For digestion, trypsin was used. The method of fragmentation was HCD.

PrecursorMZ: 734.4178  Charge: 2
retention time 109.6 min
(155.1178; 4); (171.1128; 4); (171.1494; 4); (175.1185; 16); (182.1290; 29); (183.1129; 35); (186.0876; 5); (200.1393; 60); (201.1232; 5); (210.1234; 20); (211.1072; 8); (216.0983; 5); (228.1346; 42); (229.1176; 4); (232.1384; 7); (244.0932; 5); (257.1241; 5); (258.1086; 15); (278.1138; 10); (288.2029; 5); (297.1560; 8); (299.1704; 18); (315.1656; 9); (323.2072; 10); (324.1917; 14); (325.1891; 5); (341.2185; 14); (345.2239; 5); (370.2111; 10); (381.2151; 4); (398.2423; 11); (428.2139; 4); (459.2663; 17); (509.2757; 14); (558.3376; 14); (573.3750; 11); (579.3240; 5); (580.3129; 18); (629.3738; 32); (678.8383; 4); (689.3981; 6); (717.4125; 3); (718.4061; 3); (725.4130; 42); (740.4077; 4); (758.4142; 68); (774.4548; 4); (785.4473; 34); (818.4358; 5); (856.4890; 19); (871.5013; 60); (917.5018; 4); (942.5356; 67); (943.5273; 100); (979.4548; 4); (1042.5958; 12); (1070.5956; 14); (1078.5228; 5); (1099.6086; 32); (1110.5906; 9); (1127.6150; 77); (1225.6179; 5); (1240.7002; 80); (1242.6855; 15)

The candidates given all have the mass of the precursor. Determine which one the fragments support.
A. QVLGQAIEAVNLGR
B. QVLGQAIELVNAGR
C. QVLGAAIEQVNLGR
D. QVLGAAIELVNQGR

A = QVLGQAIEAVNLGR.

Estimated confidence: 99%
Annotation:
- 1240.7002: y_12
- 1127.6150: y_11
- 758.4142: y_7
- 942.5356: y_9
- 200.1393: a_2
- 871.5013: y_8
- 725.4130: prec-H2O²⁺
- 228.1346: b_2
- 629.3738: y_6
- 210.1234: b_2-H2O
- 580.3129: b_6-NH3
- 299.1704: int(LGQ)
- 459.2663: y_4
- 175.1185: y_1
- 324.1917: b_3-NH3
- 558.3376: y_5
- 509.2757: b_5-NH3
- 341.2185: b_3
- 1070.5956: y_10
- 398.2423: b_4
- 323.2072: b_3-H2O
- 370.2111: int(LGQA)
- 1110.5906: y_11-NH3
- 211.1072: b_2-NH3
- 232.1384: y_2
- 257.1241: int(GQA)
- 345.2239: y_3
- 186.0876: int(GQ)
- 579.3240: b_6-H2O
- 171.1128: int(LG)
- 740.4077: y_7-H2O
- 381.2151: b_4-NH3
Another precursor seems to contribute: AGELGVSAPDALTLR [z=2] - b_3 258.1086, y_2 288.2029, b_5 428.2139, y_5 573.3750, y_7 785.4473, y_8 856.4890, y_10 1042.5958, y_11 1099.6086